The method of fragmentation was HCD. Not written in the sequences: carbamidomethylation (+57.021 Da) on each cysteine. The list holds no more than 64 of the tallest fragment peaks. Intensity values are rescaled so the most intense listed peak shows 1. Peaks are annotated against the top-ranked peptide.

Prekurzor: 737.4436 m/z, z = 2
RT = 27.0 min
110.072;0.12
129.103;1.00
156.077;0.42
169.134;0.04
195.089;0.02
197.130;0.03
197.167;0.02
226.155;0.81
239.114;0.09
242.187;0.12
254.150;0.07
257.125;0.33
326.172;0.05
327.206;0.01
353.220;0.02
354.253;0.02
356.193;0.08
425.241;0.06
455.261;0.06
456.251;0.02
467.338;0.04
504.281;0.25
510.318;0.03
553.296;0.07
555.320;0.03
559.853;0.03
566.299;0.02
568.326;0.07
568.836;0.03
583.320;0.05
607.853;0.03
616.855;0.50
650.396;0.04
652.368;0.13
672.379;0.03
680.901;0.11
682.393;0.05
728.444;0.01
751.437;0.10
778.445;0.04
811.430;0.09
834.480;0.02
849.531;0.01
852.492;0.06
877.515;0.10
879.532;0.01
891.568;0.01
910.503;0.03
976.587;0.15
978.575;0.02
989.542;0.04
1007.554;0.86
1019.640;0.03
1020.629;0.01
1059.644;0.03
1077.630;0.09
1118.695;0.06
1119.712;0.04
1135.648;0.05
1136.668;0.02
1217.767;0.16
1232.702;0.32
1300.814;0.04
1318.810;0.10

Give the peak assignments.
156.077: y1, 257.125: y2, 356.193: y3, 455.261: y4, 583.320: y5, 682.393: y6, 811.430: y7, 910.503: y8, 1007.554: y9, 504.281: y9²⁺, 1135.648: y10, 568.326: y10²⁺, 1232.702: y11, 616.855: y11²⁺, 680.901: y12²⁺, 242.187: b2, 467.338: b4, 891.568: b8, 510.318: b9²⁺, 1118.695: b10, 559.853: b10²⁺, 1217.767: b11, 1318.810: b12, 239.114: y2-H2O, 566.299: y5-NH3, 989.542: y9-H2O, 607.853: y11-H2O²⁺, 728.444: precursor-H2O²⁺, 169.134: int PV-CO, 197.130: int PV, 226.155: int KP, 326.172: int PVE, 327.206: int VQV, 354.253: int KPK, 425.241: int PVEV, 553.296: int PVEVQ, 652.368: int PVEVQV, 110.072: imm(H)

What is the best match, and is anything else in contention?
IKPKPVEVQVVTH [99%]